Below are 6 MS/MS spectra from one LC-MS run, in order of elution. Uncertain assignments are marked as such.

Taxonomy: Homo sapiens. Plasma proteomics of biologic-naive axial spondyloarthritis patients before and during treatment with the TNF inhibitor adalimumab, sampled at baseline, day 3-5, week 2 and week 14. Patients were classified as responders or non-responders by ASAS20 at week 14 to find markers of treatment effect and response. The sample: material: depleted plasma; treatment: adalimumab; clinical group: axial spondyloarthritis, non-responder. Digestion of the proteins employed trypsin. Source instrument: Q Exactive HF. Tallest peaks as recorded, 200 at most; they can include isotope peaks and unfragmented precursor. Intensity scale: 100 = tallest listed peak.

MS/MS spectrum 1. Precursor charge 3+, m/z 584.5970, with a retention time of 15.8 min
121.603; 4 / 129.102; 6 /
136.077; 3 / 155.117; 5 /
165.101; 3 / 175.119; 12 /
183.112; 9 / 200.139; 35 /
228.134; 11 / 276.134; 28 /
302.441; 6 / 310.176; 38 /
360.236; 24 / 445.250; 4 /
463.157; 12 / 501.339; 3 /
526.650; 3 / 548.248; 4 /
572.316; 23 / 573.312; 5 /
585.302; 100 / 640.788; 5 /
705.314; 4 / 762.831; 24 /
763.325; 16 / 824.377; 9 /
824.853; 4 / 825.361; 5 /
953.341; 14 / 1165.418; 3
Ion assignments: 136.08 = imm(Y); 175.12 = y1; 200.14 = a2; 228.13 = b2; 360.24 = y3; 572.32 = y5; 640.79 = y10 2+; 705.31 = y11 2+; 762.83 = y12 2+
Proposed peptide: NLDENYC(+57.02)RN(+0.98)PDGKR - 80%; else NLDEN(+0.98)YC(+57.02)RNPDGKR - 5%
The site of the modification is ambiguous.
Protein match: Plasminogen (PLG, P00747)
Residues: 318-331

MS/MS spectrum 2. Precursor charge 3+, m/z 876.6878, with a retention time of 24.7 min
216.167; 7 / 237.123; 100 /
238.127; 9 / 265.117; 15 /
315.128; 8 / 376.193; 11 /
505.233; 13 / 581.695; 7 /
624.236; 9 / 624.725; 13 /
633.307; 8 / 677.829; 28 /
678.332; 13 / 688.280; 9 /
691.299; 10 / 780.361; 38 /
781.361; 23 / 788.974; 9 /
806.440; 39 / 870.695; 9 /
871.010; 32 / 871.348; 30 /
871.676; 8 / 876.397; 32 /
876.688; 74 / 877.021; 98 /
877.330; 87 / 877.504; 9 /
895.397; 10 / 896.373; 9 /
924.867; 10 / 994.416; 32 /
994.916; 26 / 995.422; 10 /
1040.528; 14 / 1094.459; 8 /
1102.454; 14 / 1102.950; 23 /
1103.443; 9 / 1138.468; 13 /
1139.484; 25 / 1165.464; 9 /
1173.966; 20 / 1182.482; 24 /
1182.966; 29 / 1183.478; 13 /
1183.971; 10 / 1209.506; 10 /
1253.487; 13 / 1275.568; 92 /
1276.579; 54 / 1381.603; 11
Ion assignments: 237.12 = a2; 238.13 = a2 13C; 265.12 = b2; 376.19 = y3; 505.23 = y4; 624.24 = b10 2+; 633.31 = y5; 688.28 = b11 2+; 691.30 = y11 2+; 780.36 = y6; 781.36 = y6 13C; 870.70 = precursor-H2O 3+; 871.01 = precursor-NH3 3+; 871.35 = precursor-NH3 3+ 13C; 871.68 = precursor-NH3 3+ 13C2; 876.69 = precursor 3+; 877.02 = precursor 3+ 13C; 895.40 = y7; 924.87 = b15 2+; 994.42 = y16 2+; 994.92 = y16 2+ 13C; 995.42 = y16 2+ 13C2; 1102.45 = y18 2+; 1102.95 = y18 2+ 13C; 1103.44 = y18 2+ 13C2; 1138.47 = y9; 1173.97 = y19-NH3 2+; 1182.48 = y19 2+; 1253.49 = y10; 1381.60 = y11
Proposed peptide: TYC(+57.02)SEPEKVDKDNEDFQESNR + a calcium ion in place of two protons (+37.947 Da) (site open) - 90%
Protein match: Ceruloplasmin (CP, P00450)
Residues: 238-258

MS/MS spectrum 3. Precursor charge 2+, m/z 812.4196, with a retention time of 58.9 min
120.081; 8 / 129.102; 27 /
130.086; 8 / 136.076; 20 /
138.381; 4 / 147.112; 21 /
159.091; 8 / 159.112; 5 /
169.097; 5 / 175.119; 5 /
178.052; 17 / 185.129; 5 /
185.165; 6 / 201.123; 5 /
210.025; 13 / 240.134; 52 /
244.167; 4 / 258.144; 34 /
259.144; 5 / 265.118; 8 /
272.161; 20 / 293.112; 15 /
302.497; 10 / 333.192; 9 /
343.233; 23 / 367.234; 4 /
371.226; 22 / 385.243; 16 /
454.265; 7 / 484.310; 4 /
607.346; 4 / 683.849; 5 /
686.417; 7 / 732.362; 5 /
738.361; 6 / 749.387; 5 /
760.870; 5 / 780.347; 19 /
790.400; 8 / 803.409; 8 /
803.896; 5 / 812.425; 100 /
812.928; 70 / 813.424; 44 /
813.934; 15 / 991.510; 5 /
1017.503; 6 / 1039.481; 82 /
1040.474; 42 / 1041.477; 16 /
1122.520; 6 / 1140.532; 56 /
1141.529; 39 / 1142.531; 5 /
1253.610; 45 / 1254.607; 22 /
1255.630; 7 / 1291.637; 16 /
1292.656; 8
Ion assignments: 129.10 = y1-H2O; 130.09 = y1-NH3; 147.11 = y1; 159.09 = imm(W); 159.11 = a2; 169.10 = b2-H2O; 185.13 = internal AL; 240.13 = b3-H2O; 258.14 = b3; 272.16 = internal SAL; 333.19 = y2; 343.23 = a4; 371.23 = b4; 385.24 = internal SALL; 484.31 = b5; 683.85 = y12 2+; 803.41 = precursor-H2O 2+; 803.90 = precursor-NH3 2+; 812.43 = precursor 2+; 812.93 = precursor 2+ 13C; 813.42 = precursor 2+ 13C2; 1039.48 = y9; 1122.52 = y10-H2O; 1140.53 = y10; 1141.53 = y10 13C; 1142.53 = y10 13C2; 1253.61 = y11; 1254.61 = y11 13C; 1291.64 = b13
Proposed peptide: VSALLTPAEQTGTWK and a sodium ion in place of a proton (+21.982 Da), position not fixed by the fragments - 40%

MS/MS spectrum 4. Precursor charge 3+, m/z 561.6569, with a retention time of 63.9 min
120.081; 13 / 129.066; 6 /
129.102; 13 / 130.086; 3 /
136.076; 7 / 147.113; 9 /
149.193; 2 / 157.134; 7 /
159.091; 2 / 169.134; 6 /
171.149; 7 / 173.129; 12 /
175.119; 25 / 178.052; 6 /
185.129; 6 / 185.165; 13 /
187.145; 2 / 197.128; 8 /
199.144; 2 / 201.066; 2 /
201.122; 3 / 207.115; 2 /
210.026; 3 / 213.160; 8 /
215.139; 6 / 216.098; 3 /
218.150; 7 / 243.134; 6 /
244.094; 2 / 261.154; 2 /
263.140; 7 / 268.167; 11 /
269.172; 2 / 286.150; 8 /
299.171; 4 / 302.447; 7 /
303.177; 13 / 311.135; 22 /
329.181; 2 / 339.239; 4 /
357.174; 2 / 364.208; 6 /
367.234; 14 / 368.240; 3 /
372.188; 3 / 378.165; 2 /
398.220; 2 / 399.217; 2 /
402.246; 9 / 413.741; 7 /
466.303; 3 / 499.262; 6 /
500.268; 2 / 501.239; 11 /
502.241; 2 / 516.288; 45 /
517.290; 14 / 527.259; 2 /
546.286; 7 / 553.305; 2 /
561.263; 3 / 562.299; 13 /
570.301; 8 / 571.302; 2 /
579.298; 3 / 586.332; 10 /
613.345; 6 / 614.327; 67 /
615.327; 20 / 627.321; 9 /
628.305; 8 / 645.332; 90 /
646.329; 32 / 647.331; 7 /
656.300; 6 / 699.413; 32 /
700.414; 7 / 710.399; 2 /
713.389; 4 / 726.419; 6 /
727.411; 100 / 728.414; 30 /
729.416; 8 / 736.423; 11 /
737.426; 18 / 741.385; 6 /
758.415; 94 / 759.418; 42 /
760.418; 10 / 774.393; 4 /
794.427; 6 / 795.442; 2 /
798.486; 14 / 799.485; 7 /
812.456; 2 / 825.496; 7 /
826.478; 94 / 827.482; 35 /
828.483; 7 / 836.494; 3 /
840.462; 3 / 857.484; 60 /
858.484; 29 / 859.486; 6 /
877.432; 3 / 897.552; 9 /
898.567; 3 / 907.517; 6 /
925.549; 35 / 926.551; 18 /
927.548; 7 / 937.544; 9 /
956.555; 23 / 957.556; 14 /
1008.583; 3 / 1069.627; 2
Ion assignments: 171.15 = internal VV-CO; 175.12 = y1; 185.17 = internal IV-CO; 187.15 = internal TI-CO; 197.13 = internal TI-H2O; 199.14 = internal VV; 213.16 = internal IV; 215.14 = internal TI; 216.10 = internal EN-CO; 243.13 = internal LE; 244.09 = internal EN; 286.15 = y2-NH3; 303.18 = y2; 357.17 = internal LEN; 364.21 = b6 2+; 402.25 = y3; 413.74 = b7 2+; 499.26 = y4-NH3; 500.27 = y4-NH3 13C; 501.24 = b4; 502.24 = b4 13C; 516.29 = y4; 517.29 = y4 13C; 586.33 = a5; 614.33 = b5; 615.33 = b5 13C; 627.32 = y5-H2O; 628.31 = y5-NH3; 645.33 = y5; 646.33 = y5 13C; 647.33 = y5 13C2; 699.41 = a6; 700.41 = a6 13C; 727.41 = b6; 728.41 = b6 13C; 729.42 = b6 13C2; 741.39 = y6-NH3; 758.42 = y6; 759.42 = y6 13C; 760.42 = y6 13C2; 798.49 = a7; 799.49 = a7 13C; 826.48 = b7; 827.48 = b7 13C; 828.48 = b7 13C2; 840.46 = y7-NH3; 857.48 = y7; 858.48 = y7 13C; 859.49 = y7 13C2; 897.55 = a8; 925.55 = b8; 926.55 = b8 13C; 927.55 = b8 13C2; 956.56 = y8; 957.56 = y8 13C; 1069.63 = y9
Proposed peptide: N(+0.98)RQTIIVVLENVQR - 55%; else NRQ(+0.98)TIIVVLENVQR - 40%
The site of the modification is ambiguous.
Protein match: Apolipoprotein B-100 (APOB, P04114)
Residues: 2084-2097

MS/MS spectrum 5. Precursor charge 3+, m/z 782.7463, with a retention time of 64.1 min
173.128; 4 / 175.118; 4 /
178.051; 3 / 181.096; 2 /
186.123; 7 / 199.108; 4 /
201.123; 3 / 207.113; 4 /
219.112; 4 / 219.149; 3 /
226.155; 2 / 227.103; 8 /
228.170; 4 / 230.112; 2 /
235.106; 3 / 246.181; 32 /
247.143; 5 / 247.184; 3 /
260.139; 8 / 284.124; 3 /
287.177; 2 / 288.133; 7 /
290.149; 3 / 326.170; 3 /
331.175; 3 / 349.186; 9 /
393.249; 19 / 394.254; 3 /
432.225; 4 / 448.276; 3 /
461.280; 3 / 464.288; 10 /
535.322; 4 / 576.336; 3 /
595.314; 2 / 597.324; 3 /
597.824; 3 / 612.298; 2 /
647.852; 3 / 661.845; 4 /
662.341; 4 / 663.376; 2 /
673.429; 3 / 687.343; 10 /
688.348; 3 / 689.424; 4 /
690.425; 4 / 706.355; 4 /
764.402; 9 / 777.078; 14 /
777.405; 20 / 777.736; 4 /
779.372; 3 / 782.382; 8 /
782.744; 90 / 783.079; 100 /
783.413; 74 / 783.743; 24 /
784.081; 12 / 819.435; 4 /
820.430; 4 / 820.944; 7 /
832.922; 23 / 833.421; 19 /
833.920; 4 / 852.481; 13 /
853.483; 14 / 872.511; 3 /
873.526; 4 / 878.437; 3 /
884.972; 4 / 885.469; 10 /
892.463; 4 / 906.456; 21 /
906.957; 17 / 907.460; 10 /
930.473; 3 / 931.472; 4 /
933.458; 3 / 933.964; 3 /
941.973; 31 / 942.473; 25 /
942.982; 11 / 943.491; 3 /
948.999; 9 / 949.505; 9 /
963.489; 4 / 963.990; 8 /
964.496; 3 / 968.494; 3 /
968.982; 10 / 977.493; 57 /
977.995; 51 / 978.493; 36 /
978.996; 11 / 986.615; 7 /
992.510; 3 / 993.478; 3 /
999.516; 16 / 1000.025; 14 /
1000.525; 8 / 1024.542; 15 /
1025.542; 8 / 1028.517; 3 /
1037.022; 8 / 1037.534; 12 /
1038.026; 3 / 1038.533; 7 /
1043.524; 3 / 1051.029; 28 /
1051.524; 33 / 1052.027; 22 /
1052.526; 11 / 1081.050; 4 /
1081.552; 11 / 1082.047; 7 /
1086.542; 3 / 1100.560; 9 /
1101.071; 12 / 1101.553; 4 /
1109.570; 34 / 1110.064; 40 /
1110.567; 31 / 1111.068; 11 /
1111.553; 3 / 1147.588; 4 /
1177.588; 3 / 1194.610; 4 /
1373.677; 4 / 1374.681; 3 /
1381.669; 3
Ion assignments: 186.12 = b2; 199.11 = internal Q(+0.98)P-CO; 219.11 = internal AF; 219.15 = internal FV-CO; 227.10 = internal Q(+0.98)P; 228.17 = y2-H2O; 230.11 = internal TQ; 246.18 = y2; 247.14 = internal FV; 247.18 = y2 13C; 290.15 = internal AFA; 331.18 = b3-H2O; 349.19 = b3; 393.25 = y3; 394.25 = y3 13C; 432.23 = b4-H2O; 464.29 = y4; 535.32 = y5; 597.32 = b10 2+; 597.82 = b10 2+ 13C; 661.85 = b11 2+; 662.34 = b11 2+ 13C; 706.36 = b6; 764.40 = y14 2+; 777.08 = precursor-NH3 3+; 777.41 = precursor-NH3 3+ 13C; 777.74 = precursor-NH3 3+ 13C2; 782.74 = precursor 3+; 783.08 = precursor 3+ 13C; 783.41 = precursor 3+ 13C2; 783.74 = precursor 3+ 13C3; 819.44 = b7; 820.94 = y15 2+; 832.92 = b15 2+; 833.42 = b15 2+ 13C; 833.92 = b15 2+ 13C2; 884.97 = y16 2+; 906.46 = b16 2+; 906.96 = b16 2+ 13C; 907.46 = b16 2+ 13C2; 933.46 = b17-NH3 2+; 933.96 = b17-NH3 2+ 13C; 941.97 = b17 2+; 942.47 = b17 2+ 13C; 942.98 = b17 2+ 13C2; 943.49 = b17 2+ 13C3; 949.00 = y17 2+; 949.51 = y17 2+ 13C; 968.49 = b18-H2O 2+; 968.98 = b18-NH3 2+; 977.49 = b18 2+; 978.00 = b18 2+ 13C; 978.49 = b18 2+ 13C2; 979.00 = b18 2+ 13C3; 999.52 = y18 2+; 1000.03 = y18 2+ 13C; 1000.53 = y18 2+ 13C2; 1024.54 = y10; 1025.54 = y10 13C; 1037.53 = b9; 1038.53 = b9 13C; 1051.03 = b19 2+; 1051.52 = b19 2+ 13C; 1052.03 = b19 2+ 13C2; 1052.53 = b19 2+ 13C3; 1081.05 = y19 2+; 1081.55 = y19 2+ 13C; 1082.05 = y19 2+ 13C2; 1100.56 = b20 2+; 1101.07 = b20 2+ 13C; 1109.57 = y20 2+; 1110.06 = y20 2+ 13C; 1110.57 = y20 2+ 13C2; 1111.07 = y20 2+ 13C3
Proposed peptide: KGYTQQLAFRQ(+0.98)PSSAFAAFVK - 90%
Backbone bonds with an ion: 16 of 20
Protein match: Complement C3 (C3, P01024)
Residues: 1051-1071

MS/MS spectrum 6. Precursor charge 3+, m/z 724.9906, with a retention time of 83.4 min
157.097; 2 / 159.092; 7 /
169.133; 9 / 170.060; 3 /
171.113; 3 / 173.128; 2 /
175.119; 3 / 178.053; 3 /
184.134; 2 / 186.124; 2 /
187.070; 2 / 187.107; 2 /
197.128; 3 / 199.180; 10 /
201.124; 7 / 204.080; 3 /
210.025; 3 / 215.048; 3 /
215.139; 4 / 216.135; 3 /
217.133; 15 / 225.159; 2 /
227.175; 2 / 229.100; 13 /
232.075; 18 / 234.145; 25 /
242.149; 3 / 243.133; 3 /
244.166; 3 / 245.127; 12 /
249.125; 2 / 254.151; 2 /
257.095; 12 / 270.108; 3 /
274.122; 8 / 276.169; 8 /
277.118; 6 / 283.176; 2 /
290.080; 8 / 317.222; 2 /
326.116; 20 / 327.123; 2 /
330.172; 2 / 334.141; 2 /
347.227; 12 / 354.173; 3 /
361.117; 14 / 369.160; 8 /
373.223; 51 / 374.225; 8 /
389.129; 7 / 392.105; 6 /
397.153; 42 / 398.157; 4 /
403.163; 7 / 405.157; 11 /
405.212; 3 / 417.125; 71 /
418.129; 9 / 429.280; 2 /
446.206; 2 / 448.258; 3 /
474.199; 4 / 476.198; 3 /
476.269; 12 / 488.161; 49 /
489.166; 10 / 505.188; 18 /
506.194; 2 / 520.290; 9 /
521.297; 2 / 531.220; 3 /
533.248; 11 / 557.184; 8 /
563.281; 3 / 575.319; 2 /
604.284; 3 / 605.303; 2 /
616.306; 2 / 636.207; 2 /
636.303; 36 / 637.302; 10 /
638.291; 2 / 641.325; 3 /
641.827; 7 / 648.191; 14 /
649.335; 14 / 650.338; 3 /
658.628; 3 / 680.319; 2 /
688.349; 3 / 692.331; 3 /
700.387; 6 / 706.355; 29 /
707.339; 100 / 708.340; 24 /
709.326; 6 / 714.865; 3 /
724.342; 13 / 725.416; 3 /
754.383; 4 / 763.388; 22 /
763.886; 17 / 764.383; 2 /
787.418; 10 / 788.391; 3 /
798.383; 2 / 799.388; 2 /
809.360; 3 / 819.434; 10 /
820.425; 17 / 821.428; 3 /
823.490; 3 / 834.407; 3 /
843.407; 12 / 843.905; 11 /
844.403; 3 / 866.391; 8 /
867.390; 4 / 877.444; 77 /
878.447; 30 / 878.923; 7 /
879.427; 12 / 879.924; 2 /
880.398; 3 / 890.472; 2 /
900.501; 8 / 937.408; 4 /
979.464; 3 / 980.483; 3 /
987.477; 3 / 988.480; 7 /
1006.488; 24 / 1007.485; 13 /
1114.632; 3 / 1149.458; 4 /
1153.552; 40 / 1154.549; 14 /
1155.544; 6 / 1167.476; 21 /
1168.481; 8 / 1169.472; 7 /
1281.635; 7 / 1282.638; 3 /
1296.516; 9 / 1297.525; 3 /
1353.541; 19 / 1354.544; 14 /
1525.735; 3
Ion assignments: 171.11 = internal GI; 173.13 = internal IS-CO; 187.07 = internal EG; 201.12 = internal IS; 204.08 = internal C(+57.02)A-CO; 215.14 = internal EI-CO; 216.14 = y2-H2O; 217.13 = internal PF-CO; 229.10 = a2; 232.08 = internal C(+57.02)A; 234.15 = y2; 242.15 = internal GIA; 243.13 = internal EI; 245.13 = internal PF; 249.13 = internal FE-CO; 257.10 = b2; 274.12 = internal LC(+57.02); 276.17 = internal FK; 277.12 = internal FE; 290.08 = internal C(+57.02)E; 334.14 = internal FEG; 347.23 = y3; 354.17 = y6 2+; 361.12 = internal AC(+57.02)E; 373.22 = internal PFK; 374.23 = internal PFK 13C; 389.13 = a3; 392.11 = internal C(+57.02)AC(+57.02); 403.16 = internal C(+57.02)EI; 405.16 = internal C(+57.02)PF; 405.21 = internal KFE; 417.13 = b3; 418.13 = b3 13C; 474.20 = internal IAC(+57.02)E; 476.20 = internal AC(+57.02)PF; 476.27 = y4; 488.16 = b4; 489.17 = b4 13C; 505.19 = internal LC(+57.02)AC(+57.02); 506.19 = internal LC(+57.02)AC(+57.02) 13C; 520.29 = internal PFKF; 521.30 = internal PFKF 13C; 636.30 = y5; 637.30 = y5 13C; 641.33 = y11 2+; 648.19 = b5; 649.34 = internal PFKFE; 650.34 = internal PFKFE 13C; 706.36 = y12-NH3 2+; 707.34 = y6; 708.34 = y6 13C; 714.87 = y12 2+; 754.38 = y13-H2O 2+; 763.39 = y13 2+; 763.89 = y13 2+ 13C; 764.38 = y13 2+ 13C2; 820.43 = y7; 821.43 = y7 13C; 834.41 = y14-H2O 2+; 843.41 = y14 2+; 843.91 = y14 2+ 13C; 844.40 = y14 2+ 13C2; 877.44 = y8; 878.45 = y8 13C; 878.92 = y15 2+; 879.43 = y15 2+ 13C; 879.92 = y15 2+ 13C2; 988.48 = y9-H2O; 1006.49 = y9; 1007.49 = y9 13C; 1149.46 = b9-H2O; 1153.55 = y10; 1154.55 = y10 13C; 1155.54 = y10 13C2; 1167.48 = b9; 1168.48 = b9 13C; 1281.64 = y11; 1282.64 = y11 13C; 1296.52 = b10; 1297.53 = b10 13C; 1353.54 = b11; 1354.54 = b11 13C
Proposed peptide: C(+39.99)LC(+57.02)AC(+57.02)PFKFEGIAC(+57.02)EISK - 75%